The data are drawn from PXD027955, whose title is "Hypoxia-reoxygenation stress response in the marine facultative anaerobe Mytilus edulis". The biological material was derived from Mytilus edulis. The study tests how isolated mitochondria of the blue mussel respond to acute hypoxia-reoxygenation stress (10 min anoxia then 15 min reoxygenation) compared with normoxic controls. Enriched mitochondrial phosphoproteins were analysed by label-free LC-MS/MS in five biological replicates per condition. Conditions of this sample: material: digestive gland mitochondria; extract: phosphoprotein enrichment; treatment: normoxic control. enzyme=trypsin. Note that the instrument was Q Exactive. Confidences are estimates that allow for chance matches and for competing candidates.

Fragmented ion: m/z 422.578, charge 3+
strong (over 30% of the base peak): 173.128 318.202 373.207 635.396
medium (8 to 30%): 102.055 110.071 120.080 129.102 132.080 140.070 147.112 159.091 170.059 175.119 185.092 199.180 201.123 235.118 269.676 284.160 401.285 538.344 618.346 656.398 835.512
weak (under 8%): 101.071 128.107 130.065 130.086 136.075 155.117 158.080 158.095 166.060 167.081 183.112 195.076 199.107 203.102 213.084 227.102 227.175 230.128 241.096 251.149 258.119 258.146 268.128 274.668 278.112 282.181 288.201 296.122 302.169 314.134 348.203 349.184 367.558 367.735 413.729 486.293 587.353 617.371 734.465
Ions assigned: 175.119 y1+ +R | 288.201 y2+ +I | 401.285 y3+ +L | 538.344 y4+ +H | 269.676 y4++ | 635.396 y5+ +P | 318.202 y5++ | 734.465 y6+ +V | 367.735 y6++ | 835.512 y7+ +T | 213.084 b2-H2O+ | 314.134 b3-H2O+ | 102.055 a1+ | 203.102 a2+ | 173.128 int. TV-CO | 183.112 int. TV-H2O | 199.180 int. LI-CO | 201.123 int. TV | 227.175 int. LI | 235.118 int. PH | 251.149 int. HL | 284.160 int. TTV-H2O | 302.169 int. TTV | 348.203 int. PHL | 110.071 H immonium
Candidate sequences:
  ETTVTVPHLIR (confidence 0.99)
Mods: none; Elemental formula: C56H96N16O17; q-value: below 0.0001; Protein: Uncharacterized protein (MEDL_57681, A0A8S3UHQ3); Location: 70-80; Protein's organism: Mytilus edulis